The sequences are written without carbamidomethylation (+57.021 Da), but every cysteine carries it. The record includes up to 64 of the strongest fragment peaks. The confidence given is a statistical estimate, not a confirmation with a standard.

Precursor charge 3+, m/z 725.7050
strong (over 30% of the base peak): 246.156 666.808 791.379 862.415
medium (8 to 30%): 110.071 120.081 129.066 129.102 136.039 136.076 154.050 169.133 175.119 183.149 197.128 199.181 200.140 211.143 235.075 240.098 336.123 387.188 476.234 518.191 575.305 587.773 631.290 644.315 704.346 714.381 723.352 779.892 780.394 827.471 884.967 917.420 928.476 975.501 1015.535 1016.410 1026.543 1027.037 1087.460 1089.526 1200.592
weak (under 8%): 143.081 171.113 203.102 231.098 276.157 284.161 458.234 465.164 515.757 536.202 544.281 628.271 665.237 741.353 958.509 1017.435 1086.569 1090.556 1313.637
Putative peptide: LGIPM(ox)SVLMGANIASEVAEEK
Conf.: 0.98
Could also be: -
Modifications: oxidation on M5
Chemical formula: C93H159N23O32S2
Calculated mass: 2174.0963 Da
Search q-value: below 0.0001
From protein: Glycerol-3-phosphate dehydrogenase [NAD(+)], cytoplasmic (Gpd1, P13707)
Protein positions: 140-160
Neutral mass: 2174.093 Da
Residues the ladder does not order: L1-G2, I3-V7, E20-K21
Marked peaks: 129.102 y1-H2O | 171.113 b2 | 203.102 y3(2+) | 276.157 y2 | 387.188 y3-H2O | 476.234 y4 | 544.281 int PM(ox)SVL | 575.305 y5 | 704.346 y6 | 714.381 b7 | 791.379 y7 | 827.471 b8 | 862.415 y8 | 958.509 b9 | 975.501 y9 | 1015.535 b10 | 1086.569 b11

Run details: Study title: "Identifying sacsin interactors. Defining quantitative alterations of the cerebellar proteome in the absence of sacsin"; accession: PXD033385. The study covers Homo sapiens and Mus musculus. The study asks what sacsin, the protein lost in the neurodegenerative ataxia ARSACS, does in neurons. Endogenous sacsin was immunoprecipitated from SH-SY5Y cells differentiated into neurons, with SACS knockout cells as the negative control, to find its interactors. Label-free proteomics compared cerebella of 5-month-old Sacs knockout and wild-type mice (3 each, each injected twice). Recorded for this sample: strain: C57BL/6; material: cerebellum; genotype: Sacs knockout; extract: whole tissue lysate (8 M urea); method: Orbitrap Exploris 480. Digestion enzyme: trypsin. The fragments were produced by HCD.